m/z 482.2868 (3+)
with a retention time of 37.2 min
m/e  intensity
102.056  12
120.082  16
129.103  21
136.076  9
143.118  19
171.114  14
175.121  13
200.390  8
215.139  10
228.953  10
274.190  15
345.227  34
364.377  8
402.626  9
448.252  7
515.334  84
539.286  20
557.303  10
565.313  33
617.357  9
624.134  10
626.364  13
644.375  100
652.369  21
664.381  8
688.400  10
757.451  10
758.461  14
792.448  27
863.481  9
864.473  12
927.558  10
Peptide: TTTTLGLIEGLAVR
Confidence in the match: very strong
Formula: C63H113N17O21; Monoisotopic mass: 1443.8297 Da; Matched intensity: 59%; Source protein: Formate--tetrahydrofolate ligase (fhs, A0A8S0VVP6); Position in protein: 80-93; Species: Acididesulfobacillus acetoxydans; Precursor neutral mass: 1443.839 Da
Assigned peaks:
- 175.121: y1
- 274.190: y2
- 345.227: y3
- 515.334: y5
- 644.375: y6
- 757.451: y7
- 927.558: y9
- 688.400: b7
- 626.364: y6-H2O
- 557.303: b6-H2O
- 143.118: internal LG-CO
- 171.114: internal LG
- 215.139: internal TL
- 102.056: E immonium

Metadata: Sampled organism(s): Acididesulfobacillus acetoxydans. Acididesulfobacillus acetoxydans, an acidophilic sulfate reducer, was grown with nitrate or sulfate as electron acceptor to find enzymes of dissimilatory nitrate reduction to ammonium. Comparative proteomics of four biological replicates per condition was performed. Sample conditions: strain: DSM 29876; material: cells; medium: anoxic basal medium with glycerol and yeast extract; time: mid-exponential phase; treatment: nitrate as electron acceptor (20 mM nitrate). The protease used was trypsin. Fragment spectra were generated by HCD and measured on Orbitrap Exploris 480.